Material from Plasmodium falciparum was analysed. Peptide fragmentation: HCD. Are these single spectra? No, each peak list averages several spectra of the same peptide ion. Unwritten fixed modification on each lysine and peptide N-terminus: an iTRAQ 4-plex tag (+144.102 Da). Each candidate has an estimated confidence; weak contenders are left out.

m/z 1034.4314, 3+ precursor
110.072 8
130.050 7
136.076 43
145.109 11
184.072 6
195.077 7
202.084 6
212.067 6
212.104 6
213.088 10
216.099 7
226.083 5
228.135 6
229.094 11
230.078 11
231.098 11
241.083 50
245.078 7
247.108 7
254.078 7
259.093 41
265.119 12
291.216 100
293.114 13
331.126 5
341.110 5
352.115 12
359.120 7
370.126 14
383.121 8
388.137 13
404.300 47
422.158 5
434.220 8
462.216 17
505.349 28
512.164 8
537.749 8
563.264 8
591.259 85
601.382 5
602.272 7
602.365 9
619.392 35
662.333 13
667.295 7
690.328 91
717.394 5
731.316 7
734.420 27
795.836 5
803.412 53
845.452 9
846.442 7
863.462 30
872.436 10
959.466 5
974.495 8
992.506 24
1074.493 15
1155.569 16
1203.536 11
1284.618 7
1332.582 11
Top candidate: EGMEVLSS[Phospho]DEEEEEEYEEDNTLK (50%); or EGMEVLS[Phospho]SDEEEEEEYEEDNTLK (45%)
These differ only in where the modification sits.
Protein: Acidic leucine-rich nuclear phosphoprotein 32-related protein (PF14_0257, Q8ILI6)
Peaks accounted for (top candidate):
mz,ion
291.216,y1
404.300,y2
505.349,y3
619.392,y4
734.420,y5
863.462,y6
992.506,y7
1155.569,y8
1284.618,y9
462.216,b3
591.259,b4
690.328,b5
803.412,b6
601.382,y4-H2O
602.365,y4-NH3
717.394,y5-NH3
845.452,y6-H2O
846.442,y6-NH3
974.495,y7-H2O
872.436,b7-H2O
959.466,b8-H3PO4
1074.493,b9-H3PO4
1203.536,b10-H3PO4
1332.582,b11-H3PO4
434.220,a3
563.264,a4
662.333,a5
202.084,internal-DN-CO
216.099,internal-NT
230.078,internal-DN
231.098,internal-EE-CO
241.083,internal-EE-H2O
245.078,internal-DE
259.093,internal-EE
265.119,internal-EY-CO
293.114,internal-EY
331.126,internal-DNT
341.110,internal-EDN-H2O
359.120,internal-EDN
370.126,internal-EEE-H2O
388.137,internal-EEE
422.158,internal-EEY
136.076,Imm-Y
145.109,whole tag